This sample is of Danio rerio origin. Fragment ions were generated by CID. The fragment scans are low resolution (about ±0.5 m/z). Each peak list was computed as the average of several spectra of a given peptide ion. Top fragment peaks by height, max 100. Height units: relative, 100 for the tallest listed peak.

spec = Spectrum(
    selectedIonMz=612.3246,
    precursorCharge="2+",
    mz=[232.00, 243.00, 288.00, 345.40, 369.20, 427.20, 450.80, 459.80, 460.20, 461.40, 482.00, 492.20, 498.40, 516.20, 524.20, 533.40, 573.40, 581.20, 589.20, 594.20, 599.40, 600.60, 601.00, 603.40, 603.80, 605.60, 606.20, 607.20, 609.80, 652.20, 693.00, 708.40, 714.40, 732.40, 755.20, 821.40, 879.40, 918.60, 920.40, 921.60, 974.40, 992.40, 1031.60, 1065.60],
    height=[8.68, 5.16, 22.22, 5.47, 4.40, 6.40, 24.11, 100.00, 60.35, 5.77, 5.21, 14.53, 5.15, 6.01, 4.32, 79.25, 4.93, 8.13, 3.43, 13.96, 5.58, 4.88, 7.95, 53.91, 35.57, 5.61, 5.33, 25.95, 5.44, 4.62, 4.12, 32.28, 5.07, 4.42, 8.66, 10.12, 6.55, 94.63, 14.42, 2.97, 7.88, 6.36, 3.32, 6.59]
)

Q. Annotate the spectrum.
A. y2 = 232.00, b3-18 = 288.00, y8-18(2+) = 450.80, y8(2+) = 459.80, y4 = 492.20, b5-18 = 498.40, b5 = 516.20, y9(2+) = 533.40, b6-18 = 599.40, prec-18(2+) = 603.40, y5 = 607.20, y6 = 708.40, b7-18 = 714.40, b7 = 732.40, y7 = 821.40, b8 = 879.40, y8 = 918.60, b9-18 = 974.40, b9 = 992.40, b10-18 = 1031.60, y9 = 1065.60

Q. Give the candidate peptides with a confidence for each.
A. GTFPLTDFIGR
Estimated confidence: 99%

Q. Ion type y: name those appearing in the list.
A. y2, y4, y5, y6, y7, y8 and y9.

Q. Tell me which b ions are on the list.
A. b5, b7, b8 and b9.

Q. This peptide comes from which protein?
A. Phytanoyl-CoA dioxygenase domain-containing protein 1 (phyhd1, Q5U3U0), residues 208 to 218.